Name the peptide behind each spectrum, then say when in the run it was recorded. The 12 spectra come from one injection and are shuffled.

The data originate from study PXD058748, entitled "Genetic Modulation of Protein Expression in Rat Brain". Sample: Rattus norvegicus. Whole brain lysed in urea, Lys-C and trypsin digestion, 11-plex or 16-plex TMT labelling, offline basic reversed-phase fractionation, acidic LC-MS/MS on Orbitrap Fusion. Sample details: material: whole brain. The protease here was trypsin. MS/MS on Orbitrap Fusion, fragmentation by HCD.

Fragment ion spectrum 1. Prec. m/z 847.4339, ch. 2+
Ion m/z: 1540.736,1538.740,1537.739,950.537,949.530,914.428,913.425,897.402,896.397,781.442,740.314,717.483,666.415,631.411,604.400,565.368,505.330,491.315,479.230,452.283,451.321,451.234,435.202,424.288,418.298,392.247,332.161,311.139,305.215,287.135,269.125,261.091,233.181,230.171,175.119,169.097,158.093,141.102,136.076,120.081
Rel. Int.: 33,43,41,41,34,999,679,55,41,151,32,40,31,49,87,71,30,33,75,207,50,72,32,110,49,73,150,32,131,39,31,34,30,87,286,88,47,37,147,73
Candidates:
1) (tmtpro)-FITDPAYFMER	0.99
Ion assignments: 913.425: y7, 175.119: y1, 452.283: b1, 781.442: b4, 332.161: int PAY, 136.076: imm Y, 305.215: intact tag, 424.288: a1, 169.097: int PA, 479.230: int PAYF, 120.081: imm F, 565.368: b2, 158.093: y1-NH3, 950.537: b6 13C, 896.397: y7-NH3, 287.135: y2-NH3, 141.102: int PA-CO, 949.530: b6, 261.091: int ME, 435.202: y3, 311.139: int YF, 666.415: b3
Eluted at 72.7 min

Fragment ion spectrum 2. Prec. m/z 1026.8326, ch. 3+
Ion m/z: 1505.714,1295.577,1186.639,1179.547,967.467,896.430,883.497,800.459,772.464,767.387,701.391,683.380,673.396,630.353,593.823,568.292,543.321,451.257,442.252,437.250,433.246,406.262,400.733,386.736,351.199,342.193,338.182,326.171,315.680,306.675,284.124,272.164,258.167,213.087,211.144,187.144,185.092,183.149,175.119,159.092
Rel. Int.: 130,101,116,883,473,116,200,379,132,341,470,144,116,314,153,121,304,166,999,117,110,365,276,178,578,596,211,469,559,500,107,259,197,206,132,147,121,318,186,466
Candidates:
1) (tmtpro)-THSAVTLGDWSDPLDPDAEAQMVYR	0.99
Ion assignments: 442.252: b6-H2O²⁺, 1179.547: y10, 342.193: b4-H2O²⁺, 351.199: b4²⁺, 315.680: b3²⁺, 306.675: b3-H2O²⁺, 967.467: y8, 701.391: b4, 326.171: int DPL, 159.092: imm W, 800.459: b5, 406.262: b1, 767.387: y6, 183.149: int PL-CO, 630.353: b3, 543.321: b2, 400.733: b5²⁺, 272.164: b2²⁺, 338.182: y2, 213.087: int DP, 883.497: b6-H2O, 175.119: y1, 451.257: b6²⁺, 593.823: b9²⁺, 683.380: b4-H2O, 211.144: int PL, 772.464: a5, 568.292: y4, 185.092: int DP-CO, 437.250: y3, 1186.639: b9, 896.430: y7, 673.396: a4, 284.124: int PDA
Eluted at 69.4 min

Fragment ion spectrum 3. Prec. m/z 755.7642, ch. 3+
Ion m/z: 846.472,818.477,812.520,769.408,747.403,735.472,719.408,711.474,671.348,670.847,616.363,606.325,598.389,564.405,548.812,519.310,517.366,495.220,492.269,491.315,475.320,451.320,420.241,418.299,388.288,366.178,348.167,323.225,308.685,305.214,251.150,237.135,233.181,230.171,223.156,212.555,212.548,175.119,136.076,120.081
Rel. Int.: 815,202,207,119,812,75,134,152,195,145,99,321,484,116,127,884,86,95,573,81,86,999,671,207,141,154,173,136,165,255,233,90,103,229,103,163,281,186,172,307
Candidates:
1) (tmtpro)-DVPMVHLDEITLFK(tmtpro)	0.99
Ion assignments: 451.320: y1, 519.310: b2, 846.472: b5, 747.403: b4, 420.241: b1, 492.269: b6²⁺, 598.389: y2, 606.325: b8²⁺, 120.081: imm F, 305.214: intact tag, 251.150: int HL, 812.520: y4, 818.477: a5, 671.348: b9²⁺ 13C, 366.178: int HLD, 711.474: y3, 670.847: b9²⁺, 719.408: a4, 548.812: b7²⁺, 223.156: int HL-CO, 616.363: b3, 495.220: int HLDE, 237.135: int VH, 491.315: a2
Eluted at 81.3 min

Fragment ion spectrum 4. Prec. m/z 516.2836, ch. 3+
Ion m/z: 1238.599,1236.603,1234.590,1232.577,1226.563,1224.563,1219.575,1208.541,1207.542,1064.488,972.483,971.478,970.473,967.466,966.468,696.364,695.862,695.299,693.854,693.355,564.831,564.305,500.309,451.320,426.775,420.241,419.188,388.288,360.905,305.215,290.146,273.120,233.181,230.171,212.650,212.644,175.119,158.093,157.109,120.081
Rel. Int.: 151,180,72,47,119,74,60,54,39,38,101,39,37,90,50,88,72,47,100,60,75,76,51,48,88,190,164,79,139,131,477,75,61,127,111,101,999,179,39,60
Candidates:
1) (tmtpro)-DK(tmtpro)FEEDR	0.99
Ion assignments: 175.119: y1, 290.146: y2, 420.241: b1, 158.093: y1-NH3, 419.188: y3, 305.215: intact tag, 426.775: b2²⁺, 564.305: y6²⁺, 564.831: b4²⁺, 273.120: y2-NH3, 120.081: imm F, 500.309: b3²⁺, 695.299: y5, 157.109: y1-H2O
Eluted at 13.5 min

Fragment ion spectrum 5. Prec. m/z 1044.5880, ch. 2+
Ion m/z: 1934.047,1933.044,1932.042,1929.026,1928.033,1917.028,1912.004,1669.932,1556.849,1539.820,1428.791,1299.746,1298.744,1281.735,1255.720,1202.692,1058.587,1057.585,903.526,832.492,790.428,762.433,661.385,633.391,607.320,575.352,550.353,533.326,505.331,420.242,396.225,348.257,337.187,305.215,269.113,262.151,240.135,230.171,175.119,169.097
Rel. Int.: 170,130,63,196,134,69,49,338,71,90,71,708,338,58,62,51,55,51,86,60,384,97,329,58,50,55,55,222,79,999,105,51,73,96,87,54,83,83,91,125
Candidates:
1) (tmtpro)-DIQEPGLQAGTVTVISR	0.99
Ion assignments: 420.242: b1, 790.428: b4, 1298.744: y13, 661.385: b3, 533.326: b2, 396.225: int PGLQ, 762.433: a4, 305.215: intact tag, 175.119: y1, 903.526: y9, 505.331: a2, 832.492: y8, 633.391: a3, 575.352: y5, 1058.587: b7 13C, 262.151: y2, 1057.585: b7
Eluted at 51.8 min

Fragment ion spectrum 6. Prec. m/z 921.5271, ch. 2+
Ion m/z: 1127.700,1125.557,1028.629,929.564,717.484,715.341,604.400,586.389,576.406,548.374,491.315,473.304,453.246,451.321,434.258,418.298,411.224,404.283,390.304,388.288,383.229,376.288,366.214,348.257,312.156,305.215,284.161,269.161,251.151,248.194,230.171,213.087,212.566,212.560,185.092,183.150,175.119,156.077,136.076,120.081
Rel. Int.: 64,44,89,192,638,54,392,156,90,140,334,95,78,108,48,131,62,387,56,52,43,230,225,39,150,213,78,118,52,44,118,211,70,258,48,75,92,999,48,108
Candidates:
1) (tmtpro)-VSILPDVVFDSPLH	0.90
Ion assignments: 156.077: y1, 717.484: b4, 604.400: b3, 404.283: b1, 491.315: b2, 376.288: a1, 366.214: y3, 305.215: intact tag, 213.087: int PD, 929.564: b6, 586.389: b3-H2O, 312.156: int PDV, 269.161: y2, 120.081: imm F, 473.304: b2-H2O, 576.406: a3, 1028.629: b7, 453.246: y4, 1127.700: b8, 411.224: int PDVV, 715.341: y6, 251.151: y2-H2O, 185.092: int SP, 1125.557: y10
Eluted at 84.6 min

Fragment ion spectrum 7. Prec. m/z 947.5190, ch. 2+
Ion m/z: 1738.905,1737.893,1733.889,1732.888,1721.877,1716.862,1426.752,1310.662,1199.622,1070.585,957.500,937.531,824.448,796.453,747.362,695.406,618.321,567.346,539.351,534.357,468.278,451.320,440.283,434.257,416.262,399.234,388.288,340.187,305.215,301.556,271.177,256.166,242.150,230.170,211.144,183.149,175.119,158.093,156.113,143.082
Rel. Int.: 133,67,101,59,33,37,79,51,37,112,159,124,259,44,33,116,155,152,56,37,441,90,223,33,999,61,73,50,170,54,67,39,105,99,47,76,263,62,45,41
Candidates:
1) (tmtpro)-YVQELPLESDGALR	0.99
Ion assignments: 416.262: y4, 468.278: b1, 175.119: y1, 824.448: b4, 440.283: a1, 305.215: intact tag, 957.500: y9, 618.321: y6, 567.346: b2, 937.531: b5, 695.406: b3, 1070.585: y10, 242.150: int GAL, 1426.752: y13, 183.149: int LP-CO, 271.177: y2-NH3, 158.093: y1-NH3, 399.234: y4-NH3, 539.351: a2, 1310.662: y12-NH3, 340.187: int ELP, 211.144: int LP, 796.453: a4, 1199.622: y11, 747.362: y7
Eluted at 57.5 min

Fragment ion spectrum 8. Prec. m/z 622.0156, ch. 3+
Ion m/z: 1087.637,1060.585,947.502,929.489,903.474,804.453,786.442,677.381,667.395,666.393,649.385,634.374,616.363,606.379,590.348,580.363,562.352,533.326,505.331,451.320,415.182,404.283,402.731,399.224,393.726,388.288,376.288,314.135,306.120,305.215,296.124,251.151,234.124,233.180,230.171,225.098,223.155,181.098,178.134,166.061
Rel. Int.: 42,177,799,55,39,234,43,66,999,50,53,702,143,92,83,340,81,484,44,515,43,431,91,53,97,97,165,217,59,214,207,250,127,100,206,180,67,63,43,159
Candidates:
1) (tmtpro)-VETPTDIHSEK(tmtpro)	0.99
Ion assignments: 667.395: y3, 947.502: b6, 634.374: b3, 451.320: y1, 533.326: b2, 404.283: b1, 580.363: y2, 251.151: int IH, 804.453: y4, 314.135: int PTD, 305.215: intact tag, 296.124: int PTD-H2O, 225.098: int HS, 1060.585: b7, 376.288: a1, 616.363: b3-H2O, 393.726: y4-H2O²⁺, 606.379: a3, 402.731: y4²⁺, 562.352: y2-H2O, 223.155: int IH-CO, 929.489: b6-H2O, 649.385: y3-H2O, 505.331: a2, 786.442: y4-H2O, 415.182: int TPTD
Eluted at 23.9 min

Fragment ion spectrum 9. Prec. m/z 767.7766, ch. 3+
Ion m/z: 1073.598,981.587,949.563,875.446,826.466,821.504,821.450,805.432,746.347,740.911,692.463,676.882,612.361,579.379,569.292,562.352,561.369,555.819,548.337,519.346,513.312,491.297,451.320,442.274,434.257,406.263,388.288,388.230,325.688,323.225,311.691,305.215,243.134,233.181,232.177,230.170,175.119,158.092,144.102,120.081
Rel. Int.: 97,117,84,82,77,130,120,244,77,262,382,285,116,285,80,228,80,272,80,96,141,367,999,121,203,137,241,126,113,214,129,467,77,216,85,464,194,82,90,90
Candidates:
1) (tmtpro)-EK(tmtpro)DELEQELQK(tmtpro)	0.99
Ion assignments: 451.320: y1, 305.215: intact tag, 692.463: y3, 491.297: b3²⁺, 579.379: y2, 676.882: b6²⁺, 555.819: b4²⁺, 740.911: b7²⁺, 805.432: b8²⁺, 562.352: y2-NH3, 434.257: b1, 406.263: a1, 821.504: y4, 981.587: b3, 612.361: b5²⁺, 949.563: y5, 561.369: y2-H2O, 548.337: int K(tmtpro)D, 243.134: int EL
Eluted at 44.3 min

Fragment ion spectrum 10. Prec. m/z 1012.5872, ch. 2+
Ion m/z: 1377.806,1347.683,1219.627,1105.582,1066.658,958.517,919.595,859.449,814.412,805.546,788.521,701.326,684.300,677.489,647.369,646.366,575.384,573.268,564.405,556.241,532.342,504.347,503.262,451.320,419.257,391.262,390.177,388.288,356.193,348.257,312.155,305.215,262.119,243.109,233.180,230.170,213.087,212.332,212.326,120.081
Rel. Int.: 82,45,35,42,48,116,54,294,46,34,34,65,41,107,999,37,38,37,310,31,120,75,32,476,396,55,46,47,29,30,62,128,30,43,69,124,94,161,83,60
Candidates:
1) (tmtpro)-NLDPDVFNQIIK(tmtpro)	0.99
Ion assignments: 647.369: b3, 451.320: y1, 419.257: b1, 564.405: y2, 859.449: b5, 305.215: intact tag, 532.342: b2, 958.517: b6, 677.489: y3, 213.087: int DP, 1377.806: y9, 504.347: a2, 701.326: int PDVFNQ, 312.155: int PDV, 120.081: imm F, 391.262: a1, 919.595: y5, 1066.658: y6, 390.177: int FNQ, 1347.683: b9, 243.109: int NQ, 1105.582: b7, 573.268: int PDVFN, 1219.627: b8, 788.521: y4-NH3, 805.546: y4, 503.262: int FNQI, 262.119: int FN, 356.193: int NQI
Eluted at 75.8 min

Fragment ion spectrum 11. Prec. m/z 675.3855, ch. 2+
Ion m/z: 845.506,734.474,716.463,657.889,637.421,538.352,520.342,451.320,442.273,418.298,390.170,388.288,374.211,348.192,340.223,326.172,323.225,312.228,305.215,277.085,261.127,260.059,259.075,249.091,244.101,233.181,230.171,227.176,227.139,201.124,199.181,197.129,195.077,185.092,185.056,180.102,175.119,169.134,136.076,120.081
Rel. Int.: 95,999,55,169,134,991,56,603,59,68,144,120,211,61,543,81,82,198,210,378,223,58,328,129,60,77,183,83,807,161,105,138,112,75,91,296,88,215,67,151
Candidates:
1) (ac)-ALIM(ox)EPVSK(tmtpro)	0.99
Ion assignments: 734.474: y4, 538.352: y2, 227.139: b2, 451.320: y1, 340.223: b3, 277.085: int M(ox)E, 259.075: int M(ox)E-H2O, 261.127: int IM(ox), 169.134: int PV-CO, 374.211: int LIM(ox), 305.215: intact tag, 312.228: a3, 390.170: int IM(ox)E, 197.129: int PV, 637.421: y3, 249.091: int M(ox)E-CO, 199.181: int LI-CO, 845.506: y5-H2O, 227.176: int LI, 326.172: int EPV, 520.342: y2-H2O, 716.463: y4-H2O
Eluted at 52.6 min

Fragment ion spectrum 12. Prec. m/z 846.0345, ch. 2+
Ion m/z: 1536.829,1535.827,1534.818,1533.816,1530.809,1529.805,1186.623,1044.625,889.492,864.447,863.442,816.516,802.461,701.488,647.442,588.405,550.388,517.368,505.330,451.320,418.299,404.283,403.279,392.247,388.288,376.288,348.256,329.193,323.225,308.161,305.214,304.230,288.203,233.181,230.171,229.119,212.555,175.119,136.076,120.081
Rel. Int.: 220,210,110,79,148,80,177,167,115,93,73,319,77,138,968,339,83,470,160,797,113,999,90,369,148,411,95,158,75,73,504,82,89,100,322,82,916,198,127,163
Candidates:
1) (tmtpro)-VIAIDIDPVK(tmtpro)	0.99
Ion assignments: 404.283: b1, 647.442: y3, 451.320: y1, 305.214: intact tag, 517.368: b2, 376.288: a1, 588.405: b3, 816.516: b5, 1044.625: b7, 701.488: b4, 550.388: y2, 229.119: int ID
Eluted at 72.0 min